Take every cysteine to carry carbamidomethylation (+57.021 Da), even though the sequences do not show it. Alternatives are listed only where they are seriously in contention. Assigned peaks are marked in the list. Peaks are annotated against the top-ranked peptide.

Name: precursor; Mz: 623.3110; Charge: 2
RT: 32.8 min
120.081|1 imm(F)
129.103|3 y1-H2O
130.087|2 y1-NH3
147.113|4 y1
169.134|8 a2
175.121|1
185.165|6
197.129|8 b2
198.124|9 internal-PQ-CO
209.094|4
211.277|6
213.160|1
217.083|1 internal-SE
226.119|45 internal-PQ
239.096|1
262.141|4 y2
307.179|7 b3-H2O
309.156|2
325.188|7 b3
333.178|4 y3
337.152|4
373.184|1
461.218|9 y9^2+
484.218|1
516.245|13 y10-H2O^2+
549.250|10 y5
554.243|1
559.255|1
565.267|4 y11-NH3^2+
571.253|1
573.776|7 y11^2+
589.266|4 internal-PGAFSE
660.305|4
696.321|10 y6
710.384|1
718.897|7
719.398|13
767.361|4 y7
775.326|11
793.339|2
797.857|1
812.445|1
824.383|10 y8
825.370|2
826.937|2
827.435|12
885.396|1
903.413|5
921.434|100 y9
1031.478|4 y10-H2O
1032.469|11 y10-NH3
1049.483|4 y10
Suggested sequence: VPQPGAFSEADK - firm, 99%
Calculated monoisotopic mass: 1244.6037 Da
Share of listed intensity explained: 76%
Cleavages seen: 10 of 11
Protein: Methionine--tRNA ligase (metG, Q57DD3)
Organism: Brucella abortus
Precursor neutral mass: 1244.607 Da
Residues whose order the peaks leave open: S8-E9

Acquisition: Biological source: Brucella abortus. The digestion used trypsin. Mass spectrometer used: Q Exactive.